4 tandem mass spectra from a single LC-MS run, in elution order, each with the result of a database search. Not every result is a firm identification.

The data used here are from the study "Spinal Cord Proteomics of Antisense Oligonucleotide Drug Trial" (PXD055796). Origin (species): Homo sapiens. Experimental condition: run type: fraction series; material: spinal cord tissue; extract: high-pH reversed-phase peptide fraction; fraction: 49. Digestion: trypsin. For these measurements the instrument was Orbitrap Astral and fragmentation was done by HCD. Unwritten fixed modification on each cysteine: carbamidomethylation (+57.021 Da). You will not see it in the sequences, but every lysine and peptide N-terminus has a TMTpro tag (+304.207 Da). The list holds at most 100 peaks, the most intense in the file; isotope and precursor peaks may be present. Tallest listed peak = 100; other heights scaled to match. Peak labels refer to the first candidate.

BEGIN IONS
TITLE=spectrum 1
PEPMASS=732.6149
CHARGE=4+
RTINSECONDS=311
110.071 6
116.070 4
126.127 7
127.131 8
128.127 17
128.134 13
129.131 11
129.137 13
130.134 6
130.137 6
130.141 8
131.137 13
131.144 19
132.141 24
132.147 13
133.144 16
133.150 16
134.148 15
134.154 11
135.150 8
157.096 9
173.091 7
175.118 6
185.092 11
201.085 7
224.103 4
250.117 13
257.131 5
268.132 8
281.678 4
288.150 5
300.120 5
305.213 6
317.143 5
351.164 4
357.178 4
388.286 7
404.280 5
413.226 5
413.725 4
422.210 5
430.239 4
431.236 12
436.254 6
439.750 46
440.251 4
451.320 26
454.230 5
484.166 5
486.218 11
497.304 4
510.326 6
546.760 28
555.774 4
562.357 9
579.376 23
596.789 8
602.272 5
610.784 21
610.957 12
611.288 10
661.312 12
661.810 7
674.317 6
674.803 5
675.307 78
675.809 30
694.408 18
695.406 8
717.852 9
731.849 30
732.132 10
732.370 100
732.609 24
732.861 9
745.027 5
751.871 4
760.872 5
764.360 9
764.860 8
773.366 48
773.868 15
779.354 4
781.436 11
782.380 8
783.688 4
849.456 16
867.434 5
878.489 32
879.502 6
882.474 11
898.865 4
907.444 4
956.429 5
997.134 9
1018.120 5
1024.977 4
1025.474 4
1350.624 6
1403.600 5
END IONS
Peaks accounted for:
451.320	y(1) +K
579.376	y(2) +Q
694.408	y(3) +D
781.436	y(4) +S
878.489	y(5) +P
439.750	y(5)(2+)
436.254	b(1) +M
546.760	b(6)(2+)
610.784	b(7)(2+) +Q
675.307	b(8)(2+) +E
782.380	b(10)(2+) +LT
1024.977	b(15)(2+)
562.357	y(2)-NH3
281.678	y(2)-NH3(2+)
431.236	y(5)-NH3(2+)
602.272	b(7)-NH3(2+)
773.366	b(10)-H2O(2+)
157.096	internal PS-CO
173.091	internal TA
185.092	internal PS
201.085	internal AE
300.120	internal PSD
357.178	internal PSTA
486.218	internal PSTAE
110.071	immonium H
305.213	tag ion
126.127	reporter
127.131	reporter
128.127	reporter
128.134	reporter
129.131	reporter
129.137	reporter
130.134	reporter
130.137	reporter
130.141	reporter
131.137	reporter
131.144	reporter
132.141	reporter
132.147	reporter
133.144	reporter
133.150	reporter
134.148	reporter
134.154	reporter
135.150	reporter
440.251	y(5)(2+) M+1
611.288	b(7)(2+) M+1
675.809	b(8)(2+) M+1
695.406	y(3) M+1
773.868	b(10)-H2O(2+) M+1
1025.474	b(15)(2+) M+1
Top hit: MEFHDQQELTPSTAEPSDQK with an M+1 precursor
Estimated probability: 99%
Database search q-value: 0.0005; Residues whose order the peaks leave open: E2-Q6, L9-T10, P11-E15

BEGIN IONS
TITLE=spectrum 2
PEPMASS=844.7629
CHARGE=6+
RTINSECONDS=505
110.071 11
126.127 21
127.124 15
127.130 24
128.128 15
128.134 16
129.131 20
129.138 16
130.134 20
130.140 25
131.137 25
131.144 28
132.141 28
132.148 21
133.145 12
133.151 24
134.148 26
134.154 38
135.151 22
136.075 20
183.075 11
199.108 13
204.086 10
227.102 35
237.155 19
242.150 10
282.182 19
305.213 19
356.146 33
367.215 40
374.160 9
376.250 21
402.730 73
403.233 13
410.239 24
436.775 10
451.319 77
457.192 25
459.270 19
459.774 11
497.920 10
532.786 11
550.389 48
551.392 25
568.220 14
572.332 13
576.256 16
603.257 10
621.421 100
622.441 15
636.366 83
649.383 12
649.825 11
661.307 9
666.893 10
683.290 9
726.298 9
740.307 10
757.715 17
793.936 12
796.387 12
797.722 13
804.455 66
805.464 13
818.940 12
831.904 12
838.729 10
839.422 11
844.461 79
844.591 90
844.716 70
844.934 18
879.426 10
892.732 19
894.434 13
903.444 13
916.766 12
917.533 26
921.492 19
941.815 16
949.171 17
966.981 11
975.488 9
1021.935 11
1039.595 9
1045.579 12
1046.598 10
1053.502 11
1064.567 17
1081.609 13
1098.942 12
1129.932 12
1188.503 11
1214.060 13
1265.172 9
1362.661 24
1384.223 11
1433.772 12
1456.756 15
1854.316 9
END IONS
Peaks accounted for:
451.319	y(1) +K
550.389	y(2) +V
621.421	y(3) +A
1265.172	y(18)(2+)
376.250	b(1) +A
636.366	b(3) +PY
804.455	b(5) +PA
917.533	b(6) +L
1045.579	b(7) +Q
1433.772	b(11)
282.182	internal PAL
356.146	internal PEE
410.239	internal PALQ
457.192	internal ETPE
649.383	internal SEK
136.075	immonium Y
305.213	tag ion
126.127	reporter
127.124	reporter
127.130	reporter
128.128	reporter
128.134	reporter
129.131	reporter
129.138	reporter
130.134	reporter
130.140	reporter
131.137	reporter
131.144	reporter
132.141	reporter
132.148	reporter
133.145	reporter
133.151	reporter
134.148	reporter
134.154	reporter
135.151	reporter
551.392	y(2) M+1
805.464	b(5) M+1
Top hit: APYPALQASETPEETEAEPESTSEKPSDVNTEETSVAVK with an M+3 precursor
Estimated probability: 60%

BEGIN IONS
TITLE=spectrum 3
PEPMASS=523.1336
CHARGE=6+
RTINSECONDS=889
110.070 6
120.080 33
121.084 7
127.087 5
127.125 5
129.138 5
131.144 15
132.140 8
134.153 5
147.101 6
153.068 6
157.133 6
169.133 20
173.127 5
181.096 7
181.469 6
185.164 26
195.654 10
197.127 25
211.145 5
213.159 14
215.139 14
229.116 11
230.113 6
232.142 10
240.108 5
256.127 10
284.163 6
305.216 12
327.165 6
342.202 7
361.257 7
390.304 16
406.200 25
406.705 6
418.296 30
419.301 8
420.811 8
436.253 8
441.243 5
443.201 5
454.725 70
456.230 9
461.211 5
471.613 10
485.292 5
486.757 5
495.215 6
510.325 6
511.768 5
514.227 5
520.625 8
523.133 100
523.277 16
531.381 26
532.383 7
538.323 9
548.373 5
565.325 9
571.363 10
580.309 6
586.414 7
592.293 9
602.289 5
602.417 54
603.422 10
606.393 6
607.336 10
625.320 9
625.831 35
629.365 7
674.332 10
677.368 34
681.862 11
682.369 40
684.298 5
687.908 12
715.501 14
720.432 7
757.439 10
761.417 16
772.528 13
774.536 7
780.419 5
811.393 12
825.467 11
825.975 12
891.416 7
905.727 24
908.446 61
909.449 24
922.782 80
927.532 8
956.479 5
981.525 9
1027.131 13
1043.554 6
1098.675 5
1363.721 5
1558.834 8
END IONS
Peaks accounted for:
232.142	y(2) +GR
456.230	y(4) +SH
674.332	y(6) +FA
811.393	y(7) +H
406.200	y(7)(2+)
908.446	y(8) +P
454.725	y(8)(2+)
625.320	y(11)(2+) +VEI
681.862	y(12)(2+) +I
1558.834	y(14) +PV
418.296	b(1) +I
531.381	b(2) +I
602.417	b(3) +A
715.501	b(4) +L
772.528	b(5) +G
1098.675	b(9)
891.416	y(8)-NH3
390.304	a(1)
230.113	internal TGA
256.127	internal GPT
327.165	internal PTGA
342.202	internal IVE
443.201	internal HFAS
538.323	internal PVIVE
602.289	internal PTGAQF
110.070	immonium H
120.080	immonium F
305.216	tag ion
127.125	reporter
129.138	reporter
131.144	reporter
132.140	reporter
134.153	reporter
121.084	immonium F M+1
406.705	y(7)(2+) M+1
419.301	b(1) M+1
532.383	b(2) M+1
603.422	b(3) M+1
682.369	y(12)(2+) M+1
909.449	y(8) M+1
Top hit: IIALGPTGAQFLSPVIVEIPHFASHGR with an M+2 precursor
Estimated probability: 99%
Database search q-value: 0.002; Residues whose order the peaks leave open: P6-A9, Q10-S13, P14-V15, V17-I19, F22-A23, S24-H25, G26-R27

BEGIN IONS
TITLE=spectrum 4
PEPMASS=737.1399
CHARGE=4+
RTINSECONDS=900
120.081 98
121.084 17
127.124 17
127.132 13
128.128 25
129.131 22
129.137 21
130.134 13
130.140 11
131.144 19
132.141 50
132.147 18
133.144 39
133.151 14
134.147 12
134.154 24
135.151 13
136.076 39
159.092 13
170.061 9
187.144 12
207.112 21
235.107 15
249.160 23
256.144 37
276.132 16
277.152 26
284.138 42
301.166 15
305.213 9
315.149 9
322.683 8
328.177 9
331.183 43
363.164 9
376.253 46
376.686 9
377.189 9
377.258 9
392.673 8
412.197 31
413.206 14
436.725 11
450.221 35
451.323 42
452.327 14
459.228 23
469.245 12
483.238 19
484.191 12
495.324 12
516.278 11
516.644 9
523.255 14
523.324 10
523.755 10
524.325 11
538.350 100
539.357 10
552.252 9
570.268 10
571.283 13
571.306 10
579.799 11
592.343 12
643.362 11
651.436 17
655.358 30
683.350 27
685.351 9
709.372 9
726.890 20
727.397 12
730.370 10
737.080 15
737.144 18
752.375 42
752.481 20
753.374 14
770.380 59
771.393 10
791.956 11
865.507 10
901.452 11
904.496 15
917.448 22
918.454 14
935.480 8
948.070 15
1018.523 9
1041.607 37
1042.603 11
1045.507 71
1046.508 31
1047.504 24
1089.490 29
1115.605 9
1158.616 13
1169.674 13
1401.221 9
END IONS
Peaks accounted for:
451.323	y(1) +K
538.350	y(2) +S
651.436	y(3) +L
752.481	y(4) +T
1041.607	y(7) +GTM
726.890	y(10)(2+) +PWQ
376.253	b(1) +A
523.324	b(2) +F
683.350	b(3) +C
770.380	b(4) +S
917.448	b(5) +F
1045.507	b(6) +Q
865.507	y(5)-H2O
752.375	b(4)-H2O
495.324	a(2)
655.358	a(3)
207.112	internal SF-CO
235.107	internal SF
249.160	internal IY-CO
256.144	internal PW-CO
276.132	internal FQ
277.152	internal IY
284.138	internal PW
363.164	internal SFQ
412.197	internal PWQ
570.268	internal PWQGT
120.081	immonium F
136.076	immonium Y
159.092	immonium W
305.213	tag ion
127.124	reporter
127.132	reporter
128.128	reporter
129.131	reporter
129.137	reporter
130.134	reporter
130.140	reporter
131.144	reporter
132.141	reporter
132.147	reporter
133.144	reporter
133.151	reporter
134.147	reporter
134.154	reporter
135.151	reporter
121.084	immonium F M+1
377.258	b(1) M+1
452.327	y(1) M+1
524.325	b(2) M+1
539.357	y(2) M+1
727.397	y(10)(2+) M+1
753.374	b(4)-H2O M+1
918.454	b(5) M+1
1042.603	y(7) M+1
1046.508	b(6) M+1
1047.504	b(6) M+2
Top hit: AFCSFQIYAVPWQGTMTLSK with an M+2 precursor
Estimated probability: 99%
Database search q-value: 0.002; Residues whose order the peaks leave open: I7-V10, P11-Q13, G14-M16